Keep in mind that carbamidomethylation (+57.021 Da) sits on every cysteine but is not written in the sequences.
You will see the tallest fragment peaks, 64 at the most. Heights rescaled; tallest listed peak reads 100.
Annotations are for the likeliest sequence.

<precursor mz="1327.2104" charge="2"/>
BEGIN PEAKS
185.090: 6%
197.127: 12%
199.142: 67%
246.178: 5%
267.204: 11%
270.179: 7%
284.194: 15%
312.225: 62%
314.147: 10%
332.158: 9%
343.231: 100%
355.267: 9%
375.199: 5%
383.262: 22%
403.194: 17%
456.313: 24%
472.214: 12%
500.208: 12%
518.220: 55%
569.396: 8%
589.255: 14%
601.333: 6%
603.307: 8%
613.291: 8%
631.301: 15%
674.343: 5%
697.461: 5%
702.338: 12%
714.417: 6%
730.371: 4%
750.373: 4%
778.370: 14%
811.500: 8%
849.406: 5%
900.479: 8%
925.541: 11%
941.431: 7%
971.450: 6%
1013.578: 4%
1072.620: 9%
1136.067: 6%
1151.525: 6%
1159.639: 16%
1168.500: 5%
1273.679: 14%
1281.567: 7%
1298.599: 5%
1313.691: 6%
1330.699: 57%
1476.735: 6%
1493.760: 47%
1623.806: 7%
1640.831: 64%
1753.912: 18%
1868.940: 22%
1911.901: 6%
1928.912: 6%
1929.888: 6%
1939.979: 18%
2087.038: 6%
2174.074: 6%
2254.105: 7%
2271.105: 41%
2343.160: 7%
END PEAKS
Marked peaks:
y3	343.231
b2	199.142
y14	1640.831
b3	312.225
y12	1330.699
internal PSFAD	518.220
y13	1493.760
y20	2271.105
y4	456.313
y16	1868.940
b4	383.262
y17	1939.979
y15	1753.912
internal APSF	403.194
y10	1159.639
internal PSFADI	631.301
internal VIA	284.194
y11	1273.679
internal PV	197.127
y8	925.541
internal PSF-H2O	314.147
internal PSF	332.158
a4	355.267
b9	900.479
y7	811.500
y5	569.396
y20-NH3	2254.105
y14-NH3	1623.806
internal PS	185.090
y20(2+)	1136.067
y19	2174.074
b14-H2O	1476.735
b7	714.417
y18	2087.038
y2	246.178
y6	697.461
Suggested sequence: VVIAPSFADIFYGNSFNNQLLPVK
Reliability: 0.99
Elemental formula: C126H189N29O34 | Calculated mass: 2652.3952 Da | Cleavages seen: 20 of 23 | Stretches of unproven order: S15-F16, V23-K24

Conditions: Digestion protease: trypsin. The fragments were produced by HCD.